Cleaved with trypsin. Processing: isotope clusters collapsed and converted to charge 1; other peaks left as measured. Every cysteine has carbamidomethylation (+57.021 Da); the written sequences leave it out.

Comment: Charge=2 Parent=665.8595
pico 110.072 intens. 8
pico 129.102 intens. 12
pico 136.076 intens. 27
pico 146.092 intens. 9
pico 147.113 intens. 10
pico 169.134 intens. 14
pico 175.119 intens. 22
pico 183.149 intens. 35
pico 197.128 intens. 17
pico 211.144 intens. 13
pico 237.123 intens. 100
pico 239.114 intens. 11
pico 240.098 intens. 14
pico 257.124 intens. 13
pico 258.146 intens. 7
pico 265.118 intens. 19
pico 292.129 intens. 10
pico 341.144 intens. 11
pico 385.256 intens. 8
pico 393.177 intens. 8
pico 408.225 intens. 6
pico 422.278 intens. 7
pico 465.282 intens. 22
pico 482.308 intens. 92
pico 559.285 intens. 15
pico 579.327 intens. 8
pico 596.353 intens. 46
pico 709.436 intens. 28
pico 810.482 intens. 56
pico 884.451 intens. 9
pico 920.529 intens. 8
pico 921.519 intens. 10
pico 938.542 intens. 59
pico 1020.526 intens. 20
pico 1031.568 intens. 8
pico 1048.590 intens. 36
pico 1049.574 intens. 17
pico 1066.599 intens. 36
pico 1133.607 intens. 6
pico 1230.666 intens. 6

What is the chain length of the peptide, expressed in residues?
Number of residues: 11.

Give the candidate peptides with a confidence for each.
TYQQTINPPIR (firm)

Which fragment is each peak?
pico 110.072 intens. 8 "unassigned"
pico 129.102 intens. 12 "unassigned"
pico 136.076 intens. 27 "immonium Y"
pico 146.092 intens. 9 "unassigned"
pico 147.113 intens. 10 "unassigned"
pico 169.134 intens. 14 "unassigned"
pico 175.119 intens. 22 "y1+"
pico 183.149 intens. 35 "PI-CO internal"
pico 197.128 intens. 17 "unassigned"
pico 211.144 intens. 13 "PI internal"
pico 237.123 intens. 100 "a2+"
pico 239.114 intens. 11 "unassigned"
pico 240.098 intens. 14 "unassigned"
pico 257.124 intens. 13 "QQ internal"
pico 258.146 intens. 7 "unassigned"
pico 265.118 intens. 19 "b2+"
pico 292.129 intens. 10 "YQ internal"
pico 341.144 intens. 11 "unassigned"
pico 385.256 intens. 8 "y3+"
pico 393.177 intens. 8 "b3+"
pico 408.225 intens. 6 "unassigned"
pico 422.278 intens. 7 "unassigned"
pico 465.282 intens. 22 "y4-NH3+"
pico 482.308 intens. 92 "y4+"
pico 559.285 intens. 15 "unassigned"
pico 579.327 intens. 8 "y5-NH3+"
pico 596.353 intens. 46 "y5+"
pico 709.436 intens. 28 "y6+"
pico 810.482 intens. 56 "y7+"
pico 884.451 intens. 9 "unassigned"
pico 920.529 intens. 8 "y8-H2O+"
pico 921.519 intens. 10 "y8-NH3+"
pico 938.542 intens. 59 "y8+"
pico 1020.526 intens. 20 "unassigned"
pico 1031.568 intens. 8 "unassigned"
pico 1048.590 intens. 36 "y9-H2O+"
pico 1049.574 intens. 17 "y9-NH3+"
pico 1066.599 intens. 36 "y9+"
pico 1133.607 intens. 6 "unassigned"
pico 1230.666 intens. 6 "unassigned"

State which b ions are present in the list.
b2 and b3.